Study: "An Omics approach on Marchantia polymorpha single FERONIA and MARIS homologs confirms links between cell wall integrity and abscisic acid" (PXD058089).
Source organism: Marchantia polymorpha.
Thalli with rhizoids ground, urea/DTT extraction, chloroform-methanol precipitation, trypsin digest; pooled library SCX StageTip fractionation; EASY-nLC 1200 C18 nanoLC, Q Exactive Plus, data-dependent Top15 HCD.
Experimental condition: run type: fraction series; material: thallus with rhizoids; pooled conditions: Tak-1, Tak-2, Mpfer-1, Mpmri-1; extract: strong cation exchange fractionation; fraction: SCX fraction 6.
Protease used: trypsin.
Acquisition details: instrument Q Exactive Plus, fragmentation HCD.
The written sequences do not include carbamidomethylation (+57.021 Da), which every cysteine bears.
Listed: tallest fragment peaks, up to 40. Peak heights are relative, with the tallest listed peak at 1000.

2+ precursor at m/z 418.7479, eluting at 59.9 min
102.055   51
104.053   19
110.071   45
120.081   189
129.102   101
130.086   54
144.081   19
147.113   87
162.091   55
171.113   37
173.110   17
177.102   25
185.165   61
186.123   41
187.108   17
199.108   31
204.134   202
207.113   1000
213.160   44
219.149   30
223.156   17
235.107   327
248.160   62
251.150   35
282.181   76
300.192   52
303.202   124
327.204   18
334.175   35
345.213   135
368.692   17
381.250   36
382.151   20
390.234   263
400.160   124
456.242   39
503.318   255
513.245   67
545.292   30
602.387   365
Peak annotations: 147.113 is y1 +K, 204.134 is y2 +G, 303.202 is y3 +V, 390.234 is y4 +S, 503.318 is y5 +I, 602.387 is y6 +V, 235.107 is b2 +SF, 334.175 is b3 +V, 129.102 is y1-H2O, 130.086 is y1-NH3, 186.123 is y2-H2O, 187.108 is y2-NH3, 207.113 is a2, 185.165 is int(VI-CO), 213.160 is int(VI), 282.181 is int(VIS-H2O), 300.192 is int(VIS), 120.081 is F immonium
Assignment: SFVISVGK
Probability: 99%
Matched intensity: 78%
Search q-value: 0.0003
Another precursor seems to contribute: DFHLPTAEPTK, charge 3, m/z 419.22; its peaks: 248.160 is y2, 345.213 is y3, 400.160 is b3, 513.245 is b4, 545.292 is y5